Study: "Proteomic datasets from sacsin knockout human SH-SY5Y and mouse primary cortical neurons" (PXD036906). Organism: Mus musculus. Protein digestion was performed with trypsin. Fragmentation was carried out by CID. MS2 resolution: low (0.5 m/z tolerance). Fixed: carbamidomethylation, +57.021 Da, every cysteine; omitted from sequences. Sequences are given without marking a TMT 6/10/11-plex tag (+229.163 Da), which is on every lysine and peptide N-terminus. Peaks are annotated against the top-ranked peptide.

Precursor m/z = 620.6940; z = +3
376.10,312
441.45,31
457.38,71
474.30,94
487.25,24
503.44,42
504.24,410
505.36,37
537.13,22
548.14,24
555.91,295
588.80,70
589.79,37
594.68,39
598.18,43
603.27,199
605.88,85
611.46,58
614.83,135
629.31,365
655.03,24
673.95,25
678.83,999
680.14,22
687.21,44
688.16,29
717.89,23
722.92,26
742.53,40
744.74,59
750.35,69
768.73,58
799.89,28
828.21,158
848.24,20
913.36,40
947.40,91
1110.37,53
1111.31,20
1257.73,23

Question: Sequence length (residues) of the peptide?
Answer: Peptide length = 12 residues.

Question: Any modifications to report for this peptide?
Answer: No modifications to list.

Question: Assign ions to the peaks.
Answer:
mz,ion
376.10,y1
474.30,b7++
487.25,y2-NH3
504.24,y2
505.36,y2 M+1
555.91,b8++
603.27,y3
614.83,p-H2O+++
629.31,b9++
678.83,b10++
750.35,y4
848.24,b6
913.36,y5
947.40,b7
1110.37,b8
1111.31,b8 M+1

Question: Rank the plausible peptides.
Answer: IAGVDYVYFVQK
Estimated probability: 99%
Could also be: n/a

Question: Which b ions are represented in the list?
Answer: b6, b7, b8, b9 and b10.

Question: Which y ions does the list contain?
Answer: y1, y2, y3, y4 and y5.